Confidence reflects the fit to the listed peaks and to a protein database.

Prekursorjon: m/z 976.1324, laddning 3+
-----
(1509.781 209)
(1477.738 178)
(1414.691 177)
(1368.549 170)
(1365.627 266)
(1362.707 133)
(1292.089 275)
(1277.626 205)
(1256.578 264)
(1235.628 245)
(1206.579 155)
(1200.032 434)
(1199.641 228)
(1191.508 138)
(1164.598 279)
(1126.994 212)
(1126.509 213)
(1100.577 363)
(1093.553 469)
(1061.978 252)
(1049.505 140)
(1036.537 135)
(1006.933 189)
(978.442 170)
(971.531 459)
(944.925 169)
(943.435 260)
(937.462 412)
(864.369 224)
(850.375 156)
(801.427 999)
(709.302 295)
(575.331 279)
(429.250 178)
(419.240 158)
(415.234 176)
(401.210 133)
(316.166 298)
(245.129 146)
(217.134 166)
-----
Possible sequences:
#1 VPFALFESFPEDFYVEGLPEGVPFR with a potassium ion in place of a proton (+37.956 Da); the site is not settled	90%
Protein match: General transcription factor II-I (GTF2I, P78347)
Neutral mass: 2925.375 Da
Peak identities:
-----
(1509.781 209) (y(13)+)
(1477.738 178) (?)
(1414.691 177) (?)
(1368.549 170) (?)
(1365.627 266) (y(23)++)
(1362.707 133) (y(12)+)
(1292.089 275) (y(22)++)
(1277.626 205) (?)
(1256.578 264) (y(21)++)
(1235.628 245) (?)
(1206.579 155) (?)
(1200.032 434) (y(20)++)
(1199.641 228) (y(11)+)
(1191.508 138) (y(20)-NH3++)
(1164.598 279) (?)
(1126.994 212) (?)
(1126.509 213) (y(19)++)
(1100.577 363) (y(10)+)
(1093.553 469) (?)
(1061.978 252) (y(18)++)
(1049.505 140) (?)
(1036.537 135) (?)
(1006.933 189) (?)
(978.442 170) (?)
(971.531 459) (y(9)+)
(944.925 169) (y(16)++)
(943.435 260) (?)
(937.462 412) (?)
(864.369 224) (?)
(850.375 156) (?)
(801.427 999) (y(7)+)
(709.302 295) (?)
(575.331 279) (y(5)+)
(429.250 178) (internal-PFAL)
(419.240 158) (y(3)+)
(415.234 176) (b(4)+)
(401.210 133) (y(7)++)
(316.166 298) (internal-PFA)
(245.129 146) (internal-PF)
(217.134 166) (internal-PF-CO)
-----

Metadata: Source organism: Homo sapiens. Conditions of this sample: material: anti-Flag immunoprecipitate from whole-cell lysate; extract: Flag affinity pull-down, SDS-PAGE gel bands. Digestion protease: trypsin. Instrument: Q Exactive HF; fragmentation: HCD.